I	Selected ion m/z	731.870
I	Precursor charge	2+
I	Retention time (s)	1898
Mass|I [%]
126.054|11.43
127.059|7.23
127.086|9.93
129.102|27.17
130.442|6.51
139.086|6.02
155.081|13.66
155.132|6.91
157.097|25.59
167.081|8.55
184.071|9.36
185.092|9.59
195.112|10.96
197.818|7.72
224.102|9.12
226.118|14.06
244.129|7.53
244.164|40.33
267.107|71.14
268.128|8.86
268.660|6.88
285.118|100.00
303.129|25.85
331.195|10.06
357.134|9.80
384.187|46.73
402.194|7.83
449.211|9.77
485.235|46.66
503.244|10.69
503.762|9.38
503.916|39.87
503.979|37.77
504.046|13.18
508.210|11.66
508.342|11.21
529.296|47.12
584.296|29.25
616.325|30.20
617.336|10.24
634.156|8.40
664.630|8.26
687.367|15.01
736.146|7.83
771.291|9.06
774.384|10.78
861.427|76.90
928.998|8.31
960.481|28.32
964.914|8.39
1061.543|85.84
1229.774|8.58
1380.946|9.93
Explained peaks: 129.102 y1-H2O, 157.097 int. SP-CO, 167.081 int. SP-H2O, 184.071 b2-H2O, 185.092 int. SP, 244.164 y2, 285.118 b3-H2O, 303.129 b3, 331.195 y3, 384.187 b4-H2O, 402.194 b4, 485.235 b5-H2O, 503.244 b5, 529.296 y5, 584.296 b6-H2O, 616.325 y6, 687.367 y7, 774.384 y8, 861.427 y9, 960.481 y10, 1061.543 y11
Top hit: [+43.0058]-GTTVTVSSASPTSPK [highly likely]
Modifications: carbamylation on the N-terminus
Explained intensity: 62%
Stretches of unproven order: G1-T3, P11-T12, P14-K15

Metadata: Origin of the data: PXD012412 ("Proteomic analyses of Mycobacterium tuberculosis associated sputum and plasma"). The study covers Mycobacterium tuberculosis and Homo sapiens. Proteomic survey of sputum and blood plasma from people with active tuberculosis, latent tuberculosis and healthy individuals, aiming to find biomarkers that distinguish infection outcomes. Experimental condition: extract: FASP tryptic digest. Proteins were digested with trypsin. Acquired on Q Exactive with HCD.